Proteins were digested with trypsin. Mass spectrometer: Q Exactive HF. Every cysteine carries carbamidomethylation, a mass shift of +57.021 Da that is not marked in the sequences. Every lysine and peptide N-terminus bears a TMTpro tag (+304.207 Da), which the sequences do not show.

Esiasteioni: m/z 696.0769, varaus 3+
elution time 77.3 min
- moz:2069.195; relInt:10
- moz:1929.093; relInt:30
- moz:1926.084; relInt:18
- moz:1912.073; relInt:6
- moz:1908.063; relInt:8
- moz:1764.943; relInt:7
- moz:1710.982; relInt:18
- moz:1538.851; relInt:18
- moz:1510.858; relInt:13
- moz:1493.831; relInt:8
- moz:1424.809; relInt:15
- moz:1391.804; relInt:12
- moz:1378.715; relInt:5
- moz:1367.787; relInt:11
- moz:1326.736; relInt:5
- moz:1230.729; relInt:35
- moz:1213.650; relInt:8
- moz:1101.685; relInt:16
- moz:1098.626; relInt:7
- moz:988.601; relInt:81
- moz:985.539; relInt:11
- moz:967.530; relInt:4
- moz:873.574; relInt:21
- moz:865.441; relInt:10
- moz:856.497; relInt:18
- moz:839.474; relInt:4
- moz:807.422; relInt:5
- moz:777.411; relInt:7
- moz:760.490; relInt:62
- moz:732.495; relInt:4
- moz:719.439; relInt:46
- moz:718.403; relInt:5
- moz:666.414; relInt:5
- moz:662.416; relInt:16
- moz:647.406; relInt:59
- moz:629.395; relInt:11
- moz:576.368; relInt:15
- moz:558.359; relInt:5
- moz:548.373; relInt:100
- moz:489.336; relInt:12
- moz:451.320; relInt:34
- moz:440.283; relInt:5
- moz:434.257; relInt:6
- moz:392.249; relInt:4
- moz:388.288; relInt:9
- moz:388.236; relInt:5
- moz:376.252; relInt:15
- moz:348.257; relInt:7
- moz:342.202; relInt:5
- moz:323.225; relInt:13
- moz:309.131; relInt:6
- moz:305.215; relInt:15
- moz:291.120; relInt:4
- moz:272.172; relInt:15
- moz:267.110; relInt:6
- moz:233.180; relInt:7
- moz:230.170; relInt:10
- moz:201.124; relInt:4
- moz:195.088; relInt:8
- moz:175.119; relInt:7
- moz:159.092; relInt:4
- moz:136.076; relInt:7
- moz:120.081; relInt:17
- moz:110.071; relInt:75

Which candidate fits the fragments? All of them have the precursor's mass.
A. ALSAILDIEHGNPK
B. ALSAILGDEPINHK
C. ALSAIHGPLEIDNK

Candidate A, ALSAILDIEHGNPK. Ion types: b and y; matched: 23 for A, 11 for B and 9 for C.

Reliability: very high, 99%
Ions assigned: {"451.320": "y_1", "548.373": "y_2", "662.416": "y_3", "719.439": "y_4", "856.497": "y_5", "985.539": "y_6", "1098.626": "y_7", "1213.650": "y_8", "1326.736": "y_9", "1510.858": "y_11", "1710.982": "y_13", "376.252": "b_1", "489.336": "b_2", "576.368": "b_3", "647.406": "b_4", "760.490": "b_5", "873.574": "b_6", "988.601": "b_7", "1101.685": "b_8", "1230.729": "b_9", "1367.787": "b_10", "1424.809": "b_11", "1538.851": "b_12", "839.474": "y_5-NH3", "967.530": "y_6-H2O", "1493.831": "y_11-NH3", "558.359": "b_3-H2O", "629.395": "b_4-H2O", "348.257": "a_1", "732.495": "a_5", "195.088": "int(HG)", "201.124": "int(LS)", "267.110": "int(EH)", "309.131": "int(HGN)", "342.202": "int(ILD)", "110.071": "H immonium", "305.215": "whole tag"}